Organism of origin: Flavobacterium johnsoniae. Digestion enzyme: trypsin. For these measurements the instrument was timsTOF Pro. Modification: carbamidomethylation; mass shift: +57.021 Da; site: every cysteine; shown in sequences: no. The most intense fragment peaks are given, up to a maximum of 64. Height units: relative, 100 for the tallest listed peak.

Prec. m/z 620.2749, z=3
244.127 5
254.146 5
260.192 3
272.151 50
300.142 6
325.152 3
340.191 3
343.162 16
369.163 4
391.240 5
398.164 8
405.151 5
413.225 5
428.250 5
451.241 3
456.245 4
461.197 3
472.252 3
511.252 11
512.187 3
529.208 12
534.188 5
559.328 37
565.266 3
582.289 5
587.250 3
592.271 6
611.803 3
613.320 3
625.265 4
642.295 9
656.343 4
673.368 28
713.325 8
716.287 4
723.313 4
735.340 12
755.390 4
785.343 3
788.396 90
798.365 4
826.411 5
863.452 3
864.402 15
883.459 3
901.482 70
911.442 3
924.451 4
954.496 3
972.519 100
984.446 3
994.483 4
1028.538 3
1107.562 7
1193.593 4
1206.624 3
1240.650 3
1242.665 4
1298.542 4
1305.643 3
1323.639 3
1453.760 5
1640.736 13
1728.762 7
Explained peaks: 735.34: y6 | 863.45: y7 +K | 994.48: y8 +M | 1107.56: y9 +I | 1323.64: y11 +ES | 785.34: y13^2+ +DM | 1640.74: y14 +A | 864.40: y15^2+ +S | 405.15: b4 | 1305.64: y11-H2O
Interpretation: MSADMESIMKGYQDPR [0.90]
Modified residues: none | Calculated monoisotopic mass: 1857.8059 Da | Precursor mass error: -1.6 ppm | Bonds covered: 9 of 15 | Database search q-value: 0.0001 | From protein: RagB/SusD domain protein (Fjoh_4558, A5FB66) | Protein positions: 285-300 | Observed mass: 1857.803 Da